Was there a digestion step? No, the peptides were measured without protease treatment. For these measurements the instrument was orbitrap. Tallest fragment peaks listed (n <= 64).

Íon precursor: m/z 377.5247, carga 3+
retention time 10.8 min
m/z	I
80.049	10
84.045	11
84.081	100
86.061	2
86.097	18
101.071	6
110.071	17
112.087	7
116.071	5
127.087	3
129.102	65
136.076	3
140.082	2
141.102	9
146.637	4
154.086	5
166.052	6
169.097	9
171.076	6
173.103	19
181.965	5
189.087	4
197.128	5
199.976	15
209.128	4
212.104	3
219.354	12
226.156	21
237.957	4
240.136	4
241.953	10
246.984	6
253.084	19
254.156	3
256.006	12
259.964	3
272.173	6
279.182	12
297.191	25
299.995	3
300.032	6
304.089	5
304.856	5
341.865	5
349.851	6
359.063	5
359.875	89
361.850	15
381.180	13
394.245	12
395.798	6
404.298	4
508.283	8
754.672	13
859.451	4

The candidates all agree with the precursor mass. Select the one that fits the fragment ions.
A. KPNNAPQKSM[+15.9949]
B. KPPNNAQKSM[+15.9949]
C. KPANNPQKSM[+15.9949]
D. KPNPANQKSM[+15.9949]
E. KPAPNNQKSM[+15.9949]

Option E.

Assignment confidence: firm
Annotation: y(1) at 166.052; y(2) at 253.084; y(3) at 381.180; b(2) at 226.156; b(3) at 297.191; b(4) at 394.245; b(5) at 508.283; y(2)-CH4SO at 189.087; b(2)-NH3 at 209.128; b(3)-H2O at 279.182; imm. Q-NH3 at 84.045; imm. K-NH3 at 84.081; imm. Q at 101.071